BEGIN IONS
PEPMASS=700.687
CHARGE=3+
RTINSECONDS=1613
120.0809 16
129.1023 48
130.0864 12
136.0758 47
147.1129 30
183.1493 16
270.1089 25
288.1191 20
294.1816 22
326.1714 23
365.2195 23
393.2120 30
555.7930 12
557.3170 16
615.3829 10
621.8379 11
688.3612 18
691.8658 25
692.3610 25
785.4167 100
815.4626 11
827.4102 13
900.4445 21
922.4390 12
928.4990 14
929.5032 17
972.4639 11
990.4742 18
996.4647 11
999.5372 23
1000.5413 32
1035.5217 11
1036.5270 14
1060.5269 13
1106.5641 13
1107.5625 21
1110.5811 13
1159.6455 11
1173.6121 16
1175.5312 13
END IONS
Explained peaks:
m/z 136.0758: Imm-Y
m/z 326.1714: internal PID
m/z 393.2120: y7++
m/z 555.7930: y10++
m/z 688.3612: y6+
m/z 785.4167: y7+
m/z 827.4102: b8+
m/z 900.4445: y8+
m/z 972.4639: b9-H2O+
m/z 990.4742: b9+
m/z 1110.5811: y10+
Potential peptides:
1) EVMKNPGAYPIDPPTSLDR (good)
Formula: C92H146N24O30S
Monoisotopic mass: 2099.0357 Da
Share of listed intensity explained: 37%
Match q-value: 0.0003
Protein: Co-chaperone DjlA N-terminal domain-containing protein (Celly_1748, F0RBF0)
Residues whose order the peaks leave open: E1-A8, P10-I11, P14-R19

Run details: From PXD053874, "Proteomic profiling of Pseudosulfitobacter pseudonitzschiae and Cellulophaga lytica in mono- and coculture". The study's record names Cellulophaga lytica and Pseudosulfitobacter pseudonitzschiae. Sample conditions: material: cells from agar colonies; medium: RMAR agar (1.2% agar). Peptides were generated by digestion with trypsin. The measurements used Orbitrap Exploris 480 as the mass spectrometer and HCD for fragmentation.